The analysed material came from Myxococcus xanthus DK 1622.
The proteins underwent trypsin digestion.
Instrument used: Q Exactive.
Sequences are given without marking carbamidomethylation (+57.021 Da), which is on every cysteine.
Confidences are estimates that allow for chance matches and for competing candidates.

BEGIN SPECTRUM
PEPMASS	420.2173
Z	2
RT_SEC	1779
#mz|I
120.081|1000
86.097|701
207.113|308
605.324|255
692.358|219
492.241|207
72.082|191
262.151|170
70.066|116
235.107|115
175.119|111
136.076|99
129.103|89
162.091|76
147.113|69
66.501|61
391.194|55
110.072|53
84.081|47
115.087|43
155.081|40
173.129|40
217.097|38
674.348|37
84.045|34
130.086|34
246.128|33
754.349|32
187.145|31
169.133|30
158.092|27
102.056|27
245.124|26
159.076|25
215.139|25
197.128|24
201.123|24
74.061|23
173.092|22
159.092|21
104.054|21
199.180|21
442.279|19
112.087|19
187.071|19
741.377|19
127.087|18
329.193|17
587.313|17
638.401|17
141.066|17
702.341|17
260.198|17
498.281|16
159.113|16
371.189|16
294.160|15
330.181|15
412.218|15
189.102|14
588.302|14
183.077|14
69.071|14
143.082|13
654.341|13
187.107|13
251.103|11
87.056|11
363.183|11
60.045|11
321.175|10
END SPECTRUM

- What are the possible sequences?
  FSLTESR
Estimated confidence: firm
Could also be: none

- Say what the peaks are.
  m/z 120.081: imm F
m/z 86.097: imm L/I
m/z 207.113: a2
m/z 605.324: y5
m/z 692.358: y6
m/z 492.241: y4
m/z 262.151: y2
m/z 235.107: b2
m/z 175.119: y1
m/z 391.194: y3
m/z 173.129: int. SL-CO
m/z 217.097: b2-H2O
m/z 674.348: y6-H2O
m/z 84.045: imm E-H2O
m/z 187.145: int. LT-CO
m/z 158.092: y1-NH3
m/z 102.056: imm E
m/z 245.124: y2-NH3
m/z 215.139: int. LT
m/z 197.128: int. LT-H2O
m/z 201.123: int. SL
m/z 74.061: imm T
m/z 112.087: imm R-NH3
m/z 587.313: y5-H2O
m/z 294.160: y5-H2O++
m/z 330.181: b3-H2O
m/z 588.302: y5-NH3
m/z 60.045: imm S

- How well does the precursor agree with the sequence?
  Expected m/z 420.2165; deviation +1.9 ppm.

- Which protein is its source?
  Aminopeptidase N (MXAN_5137, Q1D232), residues 498 to 504.

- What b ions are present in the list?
  b2.